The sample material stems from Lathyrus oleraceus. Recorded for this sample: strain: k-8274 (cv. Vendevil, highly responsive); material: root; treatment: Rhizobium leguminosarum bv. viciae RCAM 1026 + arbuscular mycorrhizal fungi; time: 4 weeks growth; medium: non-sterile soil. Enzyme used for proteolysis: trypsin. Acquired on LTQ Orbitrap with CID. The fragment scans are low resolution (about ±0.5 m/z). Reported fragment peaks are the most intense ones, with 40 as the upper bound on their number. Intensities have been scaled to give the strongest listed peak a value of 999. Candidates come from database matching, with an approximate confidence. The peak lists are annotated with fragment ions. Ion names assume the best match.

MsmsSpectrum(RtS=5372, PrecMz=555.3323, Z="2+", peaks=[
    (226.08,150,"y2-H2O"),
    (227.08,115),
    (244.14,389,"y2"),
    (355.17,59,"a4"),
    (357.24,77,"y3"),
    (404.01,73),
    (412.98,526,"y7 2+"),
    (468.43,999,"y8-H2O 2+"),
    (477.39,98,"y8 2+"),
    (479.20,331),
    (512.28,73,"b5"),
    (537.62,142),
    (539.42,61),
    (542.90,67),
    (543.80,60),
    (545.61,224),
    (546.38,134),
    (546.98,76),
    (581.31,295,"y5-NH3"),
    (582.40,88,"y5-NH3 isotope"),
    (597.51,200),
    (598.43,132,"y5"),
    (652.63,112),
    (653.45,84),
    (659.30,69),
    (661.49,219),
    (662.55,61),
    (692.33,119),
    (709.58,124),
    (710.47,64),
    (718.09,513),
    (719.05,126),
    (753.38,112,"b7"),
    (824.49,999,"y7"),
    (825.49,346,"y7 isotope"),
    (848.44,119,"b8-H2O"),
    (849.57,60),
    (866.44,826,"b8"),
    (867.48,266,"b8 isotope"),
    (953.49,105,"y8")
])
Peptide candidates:
1. GVEPEKIIPK - almost certain
Chemical formula: C51H88N12O15; Calculated mass: 1108.6492 Da; Precursor mass error: +0.8 ppm; Share of listed intensity explained: 65%; Backbone bonds with an ion: 5 of 9; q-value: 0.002; Measured neutral mass: 1108.650 Da; Order taken from the database: G1-V2, P4-E5, K6-I7, P9-K10